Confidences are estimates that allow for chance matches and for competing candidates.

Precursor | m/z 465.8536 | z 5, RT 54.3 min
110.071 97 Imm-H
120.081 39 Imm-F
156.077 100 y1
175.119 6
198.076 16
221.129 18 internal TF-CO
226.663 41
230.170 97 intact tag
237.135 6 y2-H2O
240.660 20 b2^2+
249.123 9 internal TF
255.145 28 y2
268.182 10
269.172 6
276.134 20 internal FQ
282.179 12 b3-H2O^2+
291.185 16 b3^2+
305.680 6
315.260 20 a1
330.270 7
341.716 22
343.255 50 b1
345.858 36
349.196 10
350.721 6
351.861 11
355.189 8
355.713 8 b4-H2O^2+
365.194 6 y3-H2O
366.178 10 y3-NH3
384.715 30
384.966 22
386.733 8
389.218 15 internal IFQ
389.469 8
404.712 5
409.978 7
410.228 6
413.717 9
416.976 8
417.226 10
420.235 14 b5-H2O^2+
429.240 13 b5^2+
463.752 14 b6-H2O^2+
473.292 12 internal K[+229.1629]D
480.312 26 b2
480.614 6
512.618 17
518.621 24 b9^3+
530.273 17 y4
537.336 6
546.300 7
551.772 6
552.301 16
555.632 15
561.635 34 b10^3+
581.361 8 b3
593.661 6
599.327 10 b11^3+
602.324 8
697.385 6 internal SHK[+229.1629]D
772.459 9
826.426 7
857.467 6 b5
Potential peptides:
1. [+229.1629]-LHTFESHK[+229.1629]DEIFQVH (secure, 99%)
PTMs: a TMT 6/10/11-plex tag on the N-terminus and a TMT 6/10/11-plex tag on K8
Mass error: -0.1 ppm
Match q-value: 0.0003
Specificity: one end was not made by the enzyme

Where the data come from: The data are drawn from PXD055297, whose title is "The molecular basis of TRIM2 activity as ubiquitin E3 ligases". The study covers Homo sapiens and Mus musculus. Sample conditions: method: TMT isobaric labelling, high pH reversed-phase fractionation, nanoLC-MS/MS DDA; fraction: fraction 3. Proteolysis: trypsin. MS/MS fragmentation: HCD.